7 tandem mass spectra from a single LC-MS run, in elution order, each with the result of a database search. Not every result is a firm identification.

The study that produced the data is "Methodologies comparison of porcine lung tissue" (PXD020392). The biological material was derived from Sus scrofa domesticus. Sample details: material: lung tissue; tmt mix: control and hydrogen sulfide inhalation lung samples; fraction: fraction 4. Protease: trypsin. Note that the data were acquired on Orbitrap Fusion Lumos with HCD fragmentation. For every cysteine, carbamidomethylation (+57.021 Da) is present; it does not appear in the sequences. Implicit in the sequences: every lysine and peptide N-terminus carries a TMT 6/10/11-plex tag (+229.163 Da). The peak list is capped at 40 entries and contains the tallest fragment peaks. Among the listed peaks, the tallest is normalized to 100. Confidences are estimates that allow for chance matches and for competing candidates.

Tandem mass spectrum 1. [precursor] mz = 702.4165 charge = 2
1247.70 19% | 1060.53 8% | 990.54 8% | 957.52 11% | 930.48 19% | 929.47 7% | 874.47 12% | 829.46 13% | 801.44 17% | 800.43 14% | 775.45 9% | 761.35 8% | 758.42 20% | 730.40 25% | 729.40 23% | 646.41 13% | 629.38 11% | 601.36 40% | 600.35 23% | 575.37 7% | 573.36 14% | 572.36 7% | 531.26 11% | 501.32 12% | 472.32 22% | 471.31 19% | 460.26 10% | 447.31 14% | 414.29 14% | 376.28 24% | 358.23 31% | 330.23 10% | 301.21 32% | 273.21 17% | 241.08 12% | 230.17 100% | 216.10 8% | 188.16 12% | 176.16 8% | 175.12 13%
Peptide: ALSQEAQAK
Confidence: secure
Backbone bonds with an ion: 8 of 8; Protein match: Syntaxin-11 (A0A8D0VXC6); Neutral mass: 1402.818 Da
Fragment assignments:
376.28  y1
447.31  y2
575.37  y3
646.41  y4
775.45  y5
990.54  y7
301.21  b1
414.29  b2
501.32  b3
629.38  b4
758.42  b5
829.46  b6
957.52  b7
273.21  a1
230.17  whole tag
Likely interfering peptide: DADLTNAAQTR/2 at m/z 702.87, with y1 175.12, b3 531.26, y8 874.47, b7 930.48, y10 1060.53

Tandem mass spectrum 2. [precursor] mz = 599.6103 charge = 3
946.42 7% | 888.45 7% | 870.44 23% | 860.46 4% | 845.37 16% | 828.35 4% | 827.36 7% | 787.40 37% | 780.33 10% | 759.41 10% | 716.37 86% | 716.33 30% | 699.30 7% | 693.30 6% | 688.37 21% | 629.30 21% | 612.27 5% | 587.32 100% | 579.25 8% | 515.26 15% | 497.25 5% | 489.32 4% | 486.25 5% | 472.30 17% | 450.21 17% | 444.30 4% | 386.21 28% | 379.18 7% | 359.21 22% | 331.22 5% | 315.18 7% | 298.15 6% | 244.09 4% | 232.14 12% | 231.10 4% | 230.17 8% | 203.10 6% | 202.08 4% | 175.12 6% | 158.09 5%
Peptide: ELDEATESNEAM[Oxidation]GR
Confidence: secure
Backbone bonds with an ion: 13 of 13; Neutral mass: 1795.809 Da
Fragment assignments:
175.12  y1
232.14  y2
379.18  y3
450.21  y4
579.25  y5
693.30  y6
780.33  y7
359.21  b1
472.30  b2
587.32  b3
716.37  b4
787.40  b5
888.45  b6
158.09  y1-NH3
315.18  y3-CH4SO
386.21  y4-CH4SO
515.26  y5-CH4SO
629.30  y6-CH4SO
716.33  y7-CH4SO
845.37  y8-CH4SO
946.42  y9-CH4SO
870.44  b6-H2O
331.22  a1
444.30  a2
688.37  a4
759.41  a5
860.46  a6
202.08  internal SN
203.10  internal TE-CO
231.10  internal TE
244.09  internal NE
230.17  whole tag

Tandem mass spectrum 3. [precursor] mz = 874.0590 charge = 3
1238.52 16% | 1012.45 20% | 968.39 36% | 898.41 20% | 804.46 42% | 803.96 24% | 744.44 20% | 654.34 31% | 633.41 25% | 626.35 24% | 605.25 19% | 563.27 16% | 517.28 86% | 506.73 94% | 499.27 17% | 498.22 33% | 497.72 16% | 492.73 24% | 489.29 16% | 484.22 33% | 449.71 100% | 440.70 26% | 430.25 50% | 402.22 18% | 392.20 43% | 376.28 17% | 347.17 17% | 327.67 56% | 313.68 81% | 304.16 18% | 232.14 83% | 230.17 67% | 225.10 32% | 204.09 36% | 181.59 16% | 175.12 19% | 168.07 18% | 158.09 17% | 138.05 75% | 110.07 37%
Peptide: AESHEDNLEQGNVSFEEEDGR
Confidence: secure
Backbone bonds with an ion: 13 of 20; Neutral mass: 2619.155 Da
Fragment assignments:
175.12  y1
232.14  y2
347.17  y3
605.25  y5
968.39  y8
1238.52  y11
430.25  b2
517.28  b3
654.34  b4
327.67  b4^2
392.20  b5^2
898.41  b6
449.71  b6^2
1012.45  b7
506.73  b7^2
563.27  b8^2
158.09  y1-NH3
499.27  b3-H2O
440.70  b6-H2O^2
497.72  b7-H2O^2
498.22  b7-NH3^2
489.29  a3
626.35  a4
225.10  internal SH
110.07  immonium H
230.17  whole tag

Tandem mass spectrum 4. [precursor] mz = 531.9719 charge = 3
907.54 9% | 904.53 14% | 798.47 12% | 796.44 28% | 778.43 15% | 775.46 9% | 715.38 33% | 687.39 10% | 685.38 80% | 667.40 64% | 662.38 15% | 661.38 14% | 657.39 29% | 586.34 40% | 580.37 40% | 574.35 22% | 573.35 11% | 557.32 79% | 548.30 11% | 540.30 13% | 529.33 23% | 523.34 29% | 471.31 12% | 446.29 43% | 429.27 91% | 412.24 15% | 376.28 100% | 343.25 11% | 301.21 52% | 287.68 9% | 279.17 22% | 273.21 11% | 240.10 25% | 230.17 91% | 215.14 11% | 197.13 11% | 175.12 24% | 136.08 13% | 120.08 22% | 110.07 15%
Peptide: AQQQLESGFK
Confidence: secure
Backbone bonds with an ion: 9 of 9; Protein match: Thyroid hormone receptor interactor 10 (TRIP10, A0A8D1V388); Neutral mass: 1592.894 Da
Fragment assignments:
376.28  y1
523.34  y2
580.37  y3
667.40  y4
796.44  y5
301.21  b1
429.27  b2
557.32  b3
685.38  b4
798.47  b5
778.43  y5-H2O
412.24  b2-NH3
540.30  b3-NH3
273.21  a1
529.33  a3
657.39  a4
120.08  immonium F
230.17  whole tag

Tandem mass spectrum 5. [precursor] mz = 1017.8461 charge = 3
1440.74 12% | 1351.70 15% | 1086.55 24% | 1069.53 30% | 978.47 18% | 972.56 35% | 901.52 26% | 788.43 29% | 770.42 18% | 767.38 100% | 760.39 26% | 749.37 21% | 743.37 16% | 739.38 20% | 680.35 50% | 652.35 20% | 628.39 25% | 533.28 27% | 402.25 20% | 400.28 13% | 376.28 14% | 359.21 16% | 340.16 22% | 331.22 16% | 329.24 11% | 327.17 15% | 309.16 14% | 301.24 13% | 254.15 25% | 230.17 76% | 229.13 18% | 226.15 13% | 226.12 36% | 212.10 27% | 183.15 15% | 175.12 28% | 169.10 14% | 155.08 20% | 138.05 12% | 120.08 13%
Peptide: ESSFSPNQAVTFSPLGSPQTPQATSTR
Confidence: probable
Backbone bonds with an ion: 9 of 26; Neutral mass: 3050.516 Da
Fragment assignments:
175.12  y1
760.39  y7
1086.55  y10
1440.74  y14
359.21  b1
533.28  b3
680.35  b4
767.38  b5
978.47  b7
743.37  y7-NH3
1069.53  y10-NH3
749.37  b5-H2O
331.22  a1
652.35  a4
739.38  a5
212.10  internal PN
226.12  internal PQ
309.16  internal PQT-H2O
327.17  internal PQT
340.16  internal PNQ
120.08  immonium F
230.17  whole tag

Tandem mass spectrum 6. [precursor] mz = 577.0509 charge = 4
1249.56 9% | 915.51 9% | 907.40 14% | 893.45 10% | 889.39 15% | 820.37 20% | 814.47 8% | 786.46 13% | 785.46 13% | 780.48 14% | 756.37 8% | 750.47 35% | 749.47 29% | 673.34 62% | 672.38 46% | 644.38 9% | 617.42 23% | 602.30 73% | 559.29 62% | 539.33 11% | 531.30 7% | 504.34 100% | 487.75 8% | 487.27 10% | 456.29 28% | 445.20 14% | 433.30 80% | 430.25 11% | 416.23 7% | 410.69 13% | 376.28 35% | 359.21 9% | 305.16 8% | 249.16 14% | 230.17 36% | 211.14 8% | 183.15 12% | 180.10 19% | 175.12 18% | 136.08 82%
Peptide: GEADAM[Oxidation]SLDGGYIYIAGK
Confidence: uncertain
Lower-ranked matches: GEADAM[Oxidation]SLDGGYLYIAGK, uncertain
The sequence fits with Ile and with Leu.
Neutral mass: 2304.174 Da
Fragment assignments (best match):
376.28  y1
433.30  y2
504.34  y3
617.42  y4
780.48  y5
416.23  b2
487.27  b3
602.30  b4
673.34  b5
820.37  b6
907.40  b7
1249.56  b11
756.37  b6-CH4SO
889.39  b7-H2O
136.08  immonium Y
230.17  whole tag
Likely interfering peptide: EAELLEPLM[Oxidation]PAIR/3 at m/z 576.33, with y1 175.12, b2 430.25, y4 456.29, b3 559.29, b4 672.38, b5 785.46

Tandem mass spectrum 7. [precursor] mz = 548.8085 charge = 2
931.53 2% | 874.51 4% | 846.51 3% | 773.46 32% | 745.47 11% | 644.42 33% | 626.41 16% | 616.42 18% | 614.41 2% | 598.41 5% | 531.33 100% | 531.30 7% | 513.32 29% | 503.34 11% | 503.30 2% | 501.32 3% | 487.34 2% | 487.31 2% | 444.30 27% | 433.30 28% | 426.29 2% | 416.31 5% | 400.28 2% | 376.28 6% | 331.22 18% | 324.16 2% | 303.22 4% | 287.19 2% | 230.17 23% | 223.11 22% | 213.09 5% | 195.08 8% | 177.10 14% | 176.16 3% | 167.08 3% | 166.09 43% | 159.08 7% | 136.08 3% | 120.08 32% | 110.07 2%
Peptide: TLSIETGF
Confidence: secure
Backbone bonds with an ion: 7 of 7; Neutral mass: 1095.602 Da
Fragment assignments:
166.09  y1
223.11  y2
324.16  y3
331.22  b1
444.30  b2
531.33  b3
644.42  b4
773.46  b5
874.51  b6
931.53  b7
426.29  b2-H2O
513.32  b3-H2O
626.41  b4-H2O
303.22  a1
416.31  a2
503.34  a3
616.42  a4
745.47  a5
846.51  a6
159.08  internal TG
120.08  immonium F
230.17  whole tag